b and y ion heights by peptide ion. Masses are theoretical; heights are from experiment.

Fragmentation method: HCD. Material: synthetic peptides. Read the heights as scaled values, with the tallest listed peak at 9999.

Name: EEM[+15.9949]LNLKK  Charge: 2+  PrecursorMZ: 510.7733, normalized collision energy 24
- 147.11  8500 = y1
- 259.09  4199 = b2
- 275.21  5200 = y2
- 381.73  7201 = y6++
- 388.29  1300 = y3
- 406.13  2199 = b3
- 446.25  8598 = y7++
- 615.42  6401 = y5
- 746.34  2700 = b6
- 762.45  9999 = y6
- 874.43  1999 = b7

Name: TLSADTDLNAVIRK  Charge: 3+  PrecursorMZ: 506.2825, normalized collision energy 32
- 147.11  500 = y1
- 215.14  2900 = b2
- 302.17  200 = b3
- 303.21  1000 = y2
- 350.73  100 = y6++
- 407.27  700 = y7++
- 416.30  1600 = y3
- 464.78  200 = y8++
- 572.82  2400 = y10++
- 586.40  2400 = y5
- 608.34  1600 = y11++
- 651.85  9999 = y12++
- 700.45  4199 = y6
- 708.40  300 = y13++
- 813.53  2700 = y7
- 928.56  2199 = y8
- 1029.61  1400 = y9
- 1144.63  1600 = y10

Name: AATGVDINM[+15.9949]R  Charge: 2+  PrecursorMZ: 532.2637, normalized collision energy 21
- 143.08  1000 = b2
- 175.12  100 = y1
- 244.13  1500 = b3
- 301.15  700 = b4
- 322.15  200 = y2
- 400.22  1800 = b5
- 410.70  300 = y7++
- 436.20  1500 = y3
- 461.23  9999 = y8++
- 496.75  900 = y9++
- 515.25  500 = b6
- 549.28  1100 = y4
- 628.33  300 = b7
- 664.31  5800 = y5
- 763.38  1200 = y6
- 820.40  2700 = y7
- 921.45  1300 = y8